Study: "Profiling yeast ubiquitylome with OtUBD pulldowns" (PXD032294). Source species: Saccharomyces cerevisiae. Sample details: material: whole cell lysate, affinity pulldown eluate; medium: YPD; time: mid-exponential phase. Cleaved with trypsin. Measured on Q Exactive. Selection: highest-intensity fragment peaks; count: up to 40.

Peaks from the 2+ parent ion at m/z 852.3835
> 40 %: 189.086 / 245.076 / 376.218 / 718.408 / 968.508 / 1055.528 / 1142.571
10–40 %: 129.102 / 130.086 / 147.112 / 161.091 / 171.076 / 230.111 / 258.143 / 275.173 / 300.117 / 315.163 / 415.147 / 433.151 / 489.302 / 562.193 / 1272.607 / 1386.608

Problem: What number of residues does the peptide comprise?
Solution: Length: 15 residues.

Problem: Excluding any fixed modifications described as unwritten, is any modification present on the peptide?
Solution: No modifications to list.

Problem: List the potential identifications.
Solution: STEDESSSYTQLTQK (prob. 99%)

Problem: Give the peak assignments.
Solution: {"y1": 147.112, "y2": 275.173, "y3": 376.218, "y4": 489.302, "y6": 718.408, "y8": 968.508, "y9": 1055.528, "y10": 1142.571, "b2": 189.086, "b4": 433.151, "b5": 562.193, "y1-H2O": 129.102, "y1-NH3": 130.086, "y2-NH3": 258.143, "b2-H2O": 171.076, "b3-H2O": 300.117, "b4-H2O": 415.147, "a2": 161.091, "internal TQ": 230.111, "internal ED": 245.076}